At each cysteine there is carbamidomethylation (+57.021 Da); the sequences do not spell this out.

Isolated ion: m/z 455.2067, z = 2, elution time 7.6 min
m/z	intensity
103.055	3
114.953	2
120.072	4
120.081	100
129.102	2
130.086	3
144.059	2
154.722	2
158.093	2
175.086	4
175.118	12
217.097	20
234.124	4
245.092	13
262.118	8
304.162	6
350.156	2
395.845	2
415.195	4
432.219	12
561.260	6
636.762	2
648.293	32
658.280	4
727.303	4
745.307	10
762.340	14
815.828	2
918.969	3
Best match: FNSEQER (confidence 0.99)
Chemical formula: C37H56N12O15; Theoretical neutral mass: 908.3988 Da; Bond coverage: 6 of 6; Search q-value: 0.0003; Neutral mass: 908.399 Da
Labelled peaks:
- F immonium, 120.08
- y5, 648.29
- y6, 762.34
- b2-NH3, 245.09
- y3, 432.22
- y1, 175.12
- y6-NH3, 745.31
- b2, 262.12
- y4, 561.26
- y2, 304.16
- y3-NH3, 415.20
- a2, 234.12
- y1-NH3, 158.09

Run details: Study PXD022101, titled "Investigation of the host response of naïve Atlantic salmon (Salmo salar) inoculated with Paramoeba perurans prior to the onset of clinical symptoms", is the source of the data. Material from Salmo salar was analysed. Naive Atlantic salmon were challenged with the amoeba Paramoeba perurans, the cause of amoebic gill disease, and gill and serum were sampled from unchallenged controls and at 2, 3, 4, 7, 9, 11 and 14 days post-inoculation (four fish per timepoint). Label-free proteomics compared each timepoint with naive controls to characterise the early host immune response. This deposit holds serum runs only. Sample details: material: blood serum. Cleavage enzyme: trypsin. The measurements used Q Exactive as the mass spectrometer and HCD for fragmentation.